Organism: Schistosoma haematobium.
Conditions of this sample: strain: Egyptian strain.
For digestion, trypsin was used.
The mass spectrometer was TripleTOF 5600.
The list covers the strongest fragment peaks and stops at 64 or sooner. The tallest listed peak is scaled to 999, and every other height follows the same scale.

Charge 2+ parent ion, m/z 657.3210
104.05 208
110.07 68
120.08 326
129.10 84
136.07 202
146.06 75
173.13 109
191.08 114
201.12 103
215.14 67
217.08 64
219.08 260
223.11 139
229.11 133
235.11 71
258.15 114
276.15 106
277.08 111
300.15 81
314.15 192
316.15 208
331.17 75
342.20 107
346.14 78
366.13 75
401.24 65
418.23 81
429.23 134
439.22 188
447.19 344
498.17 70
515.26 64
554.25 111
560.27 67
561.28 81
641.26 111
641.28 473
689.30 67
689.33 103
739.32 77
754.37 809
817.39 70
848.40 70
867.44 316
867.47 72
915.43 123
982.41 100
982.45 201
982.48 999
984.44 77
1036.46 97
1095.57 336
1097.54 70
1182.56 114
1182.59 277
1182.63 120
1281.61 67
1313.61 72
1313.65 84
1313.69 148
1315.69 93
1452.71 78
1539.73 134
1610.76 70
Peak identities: y_2 (276.15); y_3 (439.22); y_4 (554.25); y_5 (641.28); y_6 (754.37); y_7 (867.44); y_8 (982.48); y_9 (1095.57); y_10 (1182.59); b_2 (219.08); b_4 (447.19); b_5 (560.27); y_1-H2O (129.10); y_2-H2O (258.15); b_3-H2O (314.15); a_2 (191.08); internal SID (316.15); internal IDI (342.20); internal SDY (366.13); imm M (104.05); imm Y (136.07)
Leading candidate: MSIDILSDYEK
Confidence: confident
Not ruled out: n/a
Modified residues: none; Formula: C57H92N12O21S; Monoisotopic mass: 1312.6221 Da; Precursor mass error: +4.1 ppm; Share of listed intensity explained: 57%; Cleavages seen: 9 of 10; Observed mass: 1312.627 Da; Residues the ladder does not order: E10-K11